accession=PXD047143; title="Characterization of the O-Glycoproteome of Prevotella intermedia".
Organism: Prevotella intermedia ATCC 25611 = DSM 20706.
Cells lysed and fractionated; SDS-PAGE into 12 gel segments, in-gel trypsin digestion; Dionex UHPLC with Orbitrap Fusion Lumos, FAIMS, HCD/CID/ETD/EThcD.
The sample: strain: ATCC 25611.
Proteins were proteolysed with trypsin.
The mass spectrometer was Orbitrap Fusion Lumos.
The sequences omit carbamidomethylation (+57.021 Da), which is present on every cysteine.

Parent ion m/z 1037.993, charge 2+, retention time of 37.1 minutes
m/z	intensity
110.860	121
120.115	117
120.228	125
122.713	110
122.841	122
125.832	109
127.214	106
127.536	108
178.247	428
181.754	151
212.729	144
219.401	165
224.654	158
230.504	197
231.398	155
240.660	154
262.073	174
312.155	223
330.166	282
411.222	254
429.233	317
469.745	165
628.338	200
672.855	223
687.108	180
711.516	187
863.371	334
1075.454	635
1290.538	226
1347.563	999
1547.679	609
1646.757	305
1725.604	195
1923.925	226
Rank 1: LDTVVTVGTNPDTEAEEER
Conf.: probable
Molecular formula: C85H139N23O37; Monoisotopic mass: 2073.9702 Da; Share of listed intensity explained: 51%; Bond coverage: 7 of 18; Protein match: Elongation factor G (fusA, A0A0S3UJJ2); Protein's organism: Prevotella intermedia; Observed mass: 2073.971 Da; Cleavage: one end was not made by the enzyme; Residues whose order the peaks leave open: L1-T3, T6-V7, T9-N10, P11-D12, T13-R19
Peak labels: 1347.563: y12, 1075.454: y9, 1547.679: y14, 863.371: y7, 429.233: b4, 1646.757: y15, 330.166: b3, 411.222: b4-18, 1290.538: y11, 312.155: b3-18